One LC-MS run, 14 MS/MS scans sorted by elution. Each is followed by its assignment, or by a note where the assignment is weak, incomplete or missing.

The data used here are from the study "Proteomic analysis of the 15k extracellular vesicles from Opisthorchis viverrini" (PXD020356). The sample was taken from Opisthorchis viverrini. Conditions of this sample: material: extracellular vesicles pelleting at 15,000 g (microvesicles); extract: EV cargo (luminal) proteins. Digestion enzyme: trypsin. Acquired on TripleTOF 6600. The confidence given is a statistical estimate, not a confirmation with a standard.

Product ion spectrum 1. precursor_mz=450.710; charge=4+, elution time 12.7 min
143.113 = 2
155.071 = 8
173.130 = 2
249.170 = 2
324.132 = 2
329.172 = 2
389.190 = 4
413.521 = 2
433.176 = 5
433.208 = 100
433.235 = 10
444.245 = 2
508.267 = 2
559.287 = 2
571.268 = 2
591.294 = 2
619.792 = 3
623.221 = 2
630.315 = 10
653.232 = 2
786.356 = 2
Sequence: not identified

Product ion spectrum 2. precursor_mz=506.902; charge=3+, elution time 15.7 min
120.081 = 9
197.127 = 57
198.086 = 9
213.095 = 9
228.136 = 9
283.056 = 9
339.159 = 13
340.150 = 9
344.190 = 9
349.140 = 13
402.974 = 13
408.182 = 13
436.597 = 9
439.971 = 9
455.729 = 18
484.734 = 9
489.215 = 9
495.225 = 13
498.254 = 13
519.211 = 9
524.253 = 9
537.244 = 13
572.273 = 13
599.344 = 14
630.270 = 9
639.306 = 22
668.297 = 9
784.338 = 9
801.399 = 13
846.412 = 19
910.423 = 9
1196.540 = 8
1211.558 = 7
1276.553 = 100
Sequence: EIDNHPLYENM[Oxidation]K
Est. probability: 0.40
Not ruled out: none
Ion assignments:
340.150  b3-H2O+
455.729  y7++
524.253  y8++
537.244  y4+
572.273  y9-H2O++
630.270  y10-NH3++
801.399  b7-H2O+
910.423  y7+
1276.553  y10+

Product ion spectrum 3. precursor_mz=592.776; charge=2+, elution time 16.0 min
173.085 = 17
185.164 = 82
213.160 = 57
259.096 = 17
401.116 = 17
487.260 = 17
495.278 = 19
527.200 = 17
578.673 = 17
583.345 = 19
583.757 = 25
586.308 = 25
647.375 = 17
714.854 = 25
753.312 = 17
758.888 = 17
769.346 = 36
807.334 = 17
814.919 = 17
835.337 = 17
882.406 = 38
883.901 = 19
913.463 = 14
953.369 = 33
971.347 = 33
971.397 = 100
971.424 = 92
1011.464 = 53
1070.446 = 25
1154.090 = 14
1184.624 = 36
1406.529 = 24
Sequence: not identified

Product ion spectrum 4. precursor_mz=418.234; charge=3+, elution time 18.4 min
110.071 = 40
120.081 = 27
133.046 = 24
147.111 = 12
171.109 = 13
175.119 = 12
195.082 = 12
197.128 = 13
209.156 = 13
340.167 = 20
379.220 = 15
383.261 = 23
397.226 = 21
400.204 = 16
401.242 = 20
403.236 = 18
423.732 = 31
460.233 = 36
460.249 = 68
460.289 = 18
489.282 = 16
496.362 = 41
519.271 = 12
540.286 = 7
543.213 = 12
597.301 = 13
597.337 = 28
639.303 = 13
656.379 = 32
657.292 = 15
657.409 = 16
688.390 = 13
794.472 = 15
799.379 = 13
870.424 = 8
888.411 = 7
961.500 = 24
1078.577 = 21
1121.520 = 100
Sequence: RLLLC[Carbamidomethyl]HGLDR
Est. probability: 0.85
Not ruled out: none
Mods: carbamidomethylation on C5; Backbone bonds with an ion: 6 of 9; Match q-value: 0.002
Ion assignments:
110.071  imm H
175.119  y1+
397.226  b6++
403.236  y3+
460.249  y4+
496.362  b4+
540.286  y9-NH3++
597.301  y5+
656.379  b5+
870.424  y7+
1078.577  b9+

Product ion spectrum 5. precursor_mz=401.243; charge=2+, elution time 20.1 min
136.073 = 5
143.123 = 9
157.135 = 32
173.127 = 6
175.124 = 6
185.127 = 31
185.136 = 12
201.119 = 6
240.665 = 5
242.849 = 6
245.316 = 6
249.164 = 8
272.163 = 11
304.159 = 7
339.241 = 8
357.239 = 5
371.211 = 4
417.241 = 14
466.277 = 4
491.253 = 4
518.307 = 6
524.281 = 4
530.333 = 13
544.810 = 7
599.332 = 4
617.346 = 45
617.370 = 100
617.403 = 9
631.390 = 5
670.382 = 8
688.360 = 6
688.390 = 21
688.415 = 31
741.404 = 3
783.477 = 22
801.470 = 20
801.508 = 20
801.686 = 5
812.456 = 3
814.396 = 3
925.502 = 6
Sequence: LASLIER
Est. probability: 0.80
Not ruled out: none
Ion assignments:
157.135  a2+
185.127  b2+
272.163  b3+
304.159  y2+
417.241  y3+
530.333  y4+
617.370  y5+
670.382  y6-H2O+
688.390  y6+

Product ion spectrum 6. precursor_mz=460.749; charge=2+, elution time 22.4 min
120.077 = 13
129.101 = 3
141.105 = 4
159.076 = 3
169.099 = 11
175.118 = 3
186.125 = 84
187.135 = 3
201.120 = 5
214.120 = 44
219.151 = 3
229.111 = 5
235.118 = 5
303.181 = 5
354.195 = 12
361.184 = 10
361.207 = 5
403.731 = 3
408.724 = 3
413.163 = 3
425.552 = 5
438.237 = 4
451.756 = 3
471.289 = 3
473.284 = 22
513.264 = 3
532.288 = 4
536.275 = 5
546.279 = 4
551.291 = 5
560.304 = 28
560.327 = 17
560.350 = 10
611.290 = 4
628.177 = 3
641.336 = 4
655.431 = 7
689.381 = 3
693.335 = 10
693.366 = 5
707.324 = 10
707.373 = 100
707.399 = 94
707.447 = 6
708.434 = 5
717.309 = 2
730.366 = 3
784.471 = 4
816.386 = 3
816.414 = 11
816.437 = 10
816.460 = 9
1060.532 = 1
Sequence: NVFSGLQR
Est. probability: 0.85
Not ruled out: none
Mods: none; Backbone bonds with an ion: 6 of 7; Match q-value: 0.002
Ion assignments:
175.118  y1+
186.125  a2+
214.120  b2+
303.181  y2+
354.195  y6++
361.184  b3+
403.731  y7++
473.284  y4+
560.304  y5+
689.381  y6-H2O+
707.373  y6+

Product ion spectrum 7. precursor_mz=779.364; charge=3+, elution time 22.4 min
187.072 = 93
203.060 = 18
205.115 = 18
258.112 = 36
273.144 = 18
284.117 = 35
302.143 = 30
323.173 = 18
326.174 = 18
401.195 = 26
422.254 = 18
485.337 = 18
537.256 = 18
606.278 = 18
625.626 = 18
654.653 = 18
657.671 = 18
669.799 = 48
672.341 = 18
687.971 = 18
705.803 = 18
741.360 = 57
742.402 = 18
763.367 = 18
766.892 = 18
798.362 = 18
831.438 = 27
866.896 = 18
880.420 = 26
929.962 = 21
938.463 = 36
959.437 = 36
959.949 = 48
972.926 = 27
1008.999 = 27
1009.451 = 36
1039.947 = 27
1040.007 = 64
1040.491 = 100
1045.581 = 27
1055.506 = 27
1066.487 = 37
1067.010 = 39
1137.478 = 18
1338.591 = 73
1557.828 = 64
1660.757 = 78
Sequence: DAAPGEGVTRPDHYEPPQVDSV
Est. probability: 0.60
Not ruled out: none
Ion assignments:
187.072  b2+
205.115  y2+
258.112  b3+
323.173  PPQ internal
401.195  y4-H2O+
798.362  b9+
959.437  b18++
1040.007  y19++
1066.487  b20++
1067.010  y20-NH3++

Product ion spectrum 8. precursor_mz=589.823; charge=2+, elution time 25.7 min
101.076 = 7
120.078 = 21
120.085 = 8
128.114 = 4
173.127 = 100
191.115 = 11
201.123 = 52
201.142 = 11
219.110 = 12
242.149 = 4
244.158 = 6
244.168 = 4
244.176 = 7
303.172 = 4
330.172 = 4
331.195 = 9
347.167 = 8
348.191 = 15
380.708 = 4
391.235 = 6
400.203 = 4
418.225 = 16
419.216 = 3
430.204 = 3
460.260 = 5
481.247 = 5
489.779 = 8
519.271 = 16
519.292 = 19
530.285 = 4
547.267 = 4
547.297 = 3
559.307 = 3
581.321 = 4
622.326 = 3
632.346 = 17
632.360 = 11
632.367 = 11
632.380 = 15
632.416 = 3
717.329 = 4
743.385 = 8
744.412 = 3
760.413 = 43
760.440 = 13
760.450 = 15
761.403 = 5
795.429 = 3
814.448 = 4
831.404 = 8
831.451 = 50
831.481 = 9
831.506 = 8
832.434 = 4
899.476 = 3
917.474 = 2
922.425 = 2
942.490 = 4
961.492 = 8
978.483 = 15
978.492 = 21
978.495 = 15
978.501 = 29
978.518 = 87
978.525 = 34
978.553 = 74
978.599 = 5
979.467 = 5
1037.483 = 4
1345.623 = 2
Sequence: no peptide assigned

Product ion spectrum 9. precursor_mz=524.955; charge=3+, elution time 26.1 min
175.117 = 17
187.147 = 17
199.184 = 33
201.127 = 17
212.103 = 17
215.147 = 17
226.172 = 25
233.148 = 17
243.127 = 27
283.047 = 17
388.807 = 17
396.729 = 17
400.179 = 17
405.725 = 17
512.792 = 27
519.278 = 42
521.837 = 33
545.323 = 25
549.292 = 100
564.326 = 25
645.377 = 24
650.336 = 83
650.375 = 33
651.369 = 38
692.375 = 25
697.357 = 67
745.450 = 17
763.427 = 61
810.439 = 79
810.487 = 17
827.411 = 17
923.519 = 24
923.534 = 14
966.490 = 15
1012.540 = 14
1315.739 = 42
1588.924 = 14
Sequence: YHVPTVILTSSSIR
Est. probability: 0.80
Not ruled out: none
Ion assignments:
175.117  y1+
405.725  b7++
512.792  b9++
519.278  prec-NH3+++
549.292  y5+
650.336  y6+
697.357  b6+
763.427  y7+
810.439  b7+
923.534  b8+

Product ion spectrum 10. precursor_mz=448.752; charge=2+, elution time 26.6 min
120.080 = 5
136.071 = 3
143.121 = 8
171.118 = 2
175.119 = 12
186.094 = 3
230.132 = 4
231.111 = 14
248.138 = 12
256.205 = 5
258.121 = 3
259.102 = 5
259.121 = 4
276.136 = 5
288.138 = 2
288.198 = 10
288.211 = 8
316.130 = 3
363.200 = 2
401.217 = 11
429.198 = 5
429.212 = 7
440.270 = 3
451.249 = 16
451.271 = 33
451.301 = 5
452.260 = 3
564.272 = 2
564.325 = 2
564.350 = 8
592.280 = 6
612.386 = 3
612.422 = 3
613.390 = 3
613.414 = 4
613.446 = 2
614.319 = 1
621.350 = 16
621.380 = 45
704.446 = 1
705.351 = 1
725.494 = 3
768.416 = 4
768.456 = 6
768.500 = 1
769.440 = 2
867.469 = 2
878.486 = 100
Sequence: QFGLYIR
Est. probability: 0.90
Not ruled out: none
Mods: none; Backbone bonds with an ion: 5 of 6; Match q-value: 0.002
Ion assignments:
120.080  imm F
175.119  y1+
248.138  a2+
258.121  b2-H2O+
276.136  b2+
288.198  y2+
316.130  b3-NH3+
429.212  b4-NH3+
451.271  y3+
564.350  y4+
592.280  b5-NH3+
621.380  y5+
705.351  b6-NH3+

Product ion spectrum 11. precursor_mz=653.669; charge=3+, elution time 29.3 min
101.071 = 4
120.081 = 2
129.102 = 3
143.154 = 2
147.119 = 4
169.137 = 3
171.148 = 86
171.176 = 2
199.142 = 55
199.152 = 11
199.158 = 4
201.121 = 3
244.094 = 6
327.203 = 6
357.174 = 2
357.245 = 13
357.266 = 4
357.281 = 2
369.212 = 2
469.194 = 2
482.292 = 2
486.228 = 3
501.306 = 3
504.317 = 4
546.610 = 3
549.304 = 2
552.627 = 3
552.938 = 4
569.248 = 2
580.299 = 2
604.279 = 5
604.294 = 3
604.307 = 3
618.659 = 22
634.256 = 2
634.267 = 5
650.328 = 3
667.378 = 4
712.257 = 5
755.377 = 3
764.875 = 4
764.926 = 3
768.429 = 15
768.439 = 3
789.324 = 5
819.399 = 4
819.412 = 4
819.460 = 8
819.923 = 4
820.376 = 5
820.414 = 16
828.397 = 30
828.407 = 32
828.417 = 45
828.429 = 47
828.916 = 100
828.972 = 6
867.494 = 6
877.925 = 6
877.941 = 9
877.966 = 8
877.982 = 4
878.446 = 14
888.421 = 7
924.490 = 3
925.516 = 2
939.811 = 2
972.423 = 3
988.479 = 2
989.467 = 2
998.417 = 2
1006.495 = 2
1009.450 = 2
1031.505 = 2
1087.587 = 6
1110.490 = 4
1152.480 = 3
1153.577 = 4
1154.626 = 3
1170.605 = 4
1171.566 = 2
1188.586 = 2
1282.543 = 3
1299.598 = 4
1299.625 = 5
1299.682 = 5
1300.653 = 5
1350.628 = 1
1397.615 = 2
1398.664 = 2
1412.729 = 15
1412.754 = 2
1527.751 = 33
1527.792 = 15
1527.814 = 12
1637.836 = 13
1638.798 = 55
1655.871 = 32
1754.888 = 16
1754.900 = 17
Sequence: none found

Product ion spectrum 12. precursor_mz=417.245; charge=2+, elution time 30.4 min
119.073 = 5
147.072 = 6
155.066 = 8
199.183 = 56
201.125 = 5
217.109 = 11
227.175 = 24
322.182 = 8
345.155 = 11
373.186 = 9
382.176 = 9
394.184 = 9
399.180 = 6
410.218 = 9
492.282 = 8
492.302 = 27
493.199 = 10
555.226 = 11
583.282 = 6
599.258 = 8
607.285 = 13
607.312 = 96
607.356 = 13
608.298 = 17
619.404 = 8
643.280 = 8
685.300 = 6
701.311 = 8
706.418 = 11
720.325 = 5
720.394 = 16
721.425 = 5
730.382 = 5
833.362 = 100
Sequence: LLDGLFR
Est. probability: 0.80
Not ruled out: none
Ion assignments:
227.175  b2+
322.182  y2+
492.282  y4+
607.312  y5+
720.394  y6+

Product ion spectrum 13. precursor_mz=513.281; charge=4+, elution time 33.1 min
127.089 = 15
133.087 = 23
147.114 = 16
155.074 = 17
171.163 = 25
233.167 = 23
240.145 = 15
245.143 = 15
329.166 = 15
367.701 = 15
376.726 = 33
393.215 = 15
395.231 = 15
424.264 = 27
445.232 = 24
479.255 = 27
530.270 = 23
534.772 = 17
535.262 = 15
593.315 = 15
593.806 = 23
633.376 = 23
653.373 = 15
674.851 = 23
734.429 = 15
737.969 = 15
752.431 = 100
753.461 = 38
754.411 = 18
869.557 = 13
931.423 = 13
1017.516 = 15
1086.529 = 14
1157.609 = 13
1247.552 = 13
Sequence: GPSSEALHLGHVIPFLFTK
Est. probability: 0.80
Not ruled out: none
Ion assignments:
127.089  a2+
147.114  y1+
376.726  y6++
395.231  y3+
424.264  y7-H2O++
445.232  HLGH internal
534.772  b11-H2O++
593.315  b12++
734.429  y6-H2O+
752.431  y6+
1086.529  b11+

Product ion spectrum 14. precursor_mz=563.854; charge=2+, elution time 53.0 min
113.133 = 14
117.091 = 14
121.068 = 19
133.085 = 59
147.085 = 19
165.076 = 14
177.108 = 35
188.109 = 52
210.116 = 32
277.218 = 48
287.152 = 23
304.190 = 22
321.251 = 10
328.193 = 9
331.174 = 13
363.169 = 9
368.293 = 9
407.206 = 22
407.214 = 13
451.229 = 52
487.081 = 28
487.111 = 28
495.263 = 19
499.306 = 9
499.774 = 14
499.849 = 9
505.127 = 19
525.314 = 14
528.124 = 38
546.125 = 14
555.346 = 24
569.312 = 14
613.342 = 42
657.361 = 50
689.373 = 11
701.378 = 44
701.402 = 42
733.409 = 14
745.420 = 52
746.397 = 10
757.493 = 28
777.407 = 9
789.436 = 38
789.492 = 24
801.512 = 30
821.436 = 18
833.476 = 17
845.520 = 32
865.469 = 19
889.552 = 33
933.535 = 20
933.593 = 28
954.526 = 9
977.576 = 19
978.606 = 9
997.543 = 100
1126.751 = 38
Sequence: no reliable match